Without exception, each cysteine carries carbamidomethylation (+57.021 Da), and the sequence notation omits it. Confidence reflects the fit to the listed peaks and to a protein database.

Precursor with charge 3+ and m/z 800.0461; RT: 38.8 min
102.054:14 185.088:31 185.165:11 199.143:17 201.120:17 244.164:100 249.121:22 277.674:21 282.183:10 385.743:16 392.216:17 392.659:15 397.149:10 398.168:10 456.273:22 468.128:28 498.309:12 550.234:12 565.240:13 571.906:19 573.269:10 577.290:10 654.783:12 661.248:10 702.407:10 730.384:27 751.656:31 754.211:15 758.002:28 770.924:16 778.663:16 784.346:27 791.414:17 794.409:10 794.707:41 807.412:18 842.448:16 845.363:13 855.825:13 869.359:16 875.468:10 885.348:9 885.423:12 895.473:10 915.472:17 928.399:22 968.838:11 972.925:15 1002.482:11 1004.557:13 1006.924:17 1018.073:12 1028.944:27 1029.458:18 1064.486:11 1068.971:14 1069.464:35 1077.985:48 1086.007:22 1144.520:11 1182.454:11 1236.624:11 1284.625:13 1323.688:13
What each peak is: no ion series assigned
Rank 1: unidentified
Precursor neutral mass: 2397.116 Da

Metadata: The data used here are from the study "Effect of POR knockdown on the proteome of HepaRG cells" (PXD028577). The sample was sourced from Homo sapiens. Proteomic effects of CRISPR/Cas9-mediated POR knockdown in the human hepatic cell line HepaRG were studied. Two independent POR knockdown lines were compared with a vector control line using label-free LC-MS/MS, with three biological replicates each. The sample: strain: HepaRG; material: differentiated HepaRG cells. The digestion used trypsin. The data come from 6550 iFunnel Q-TOF LC/MS.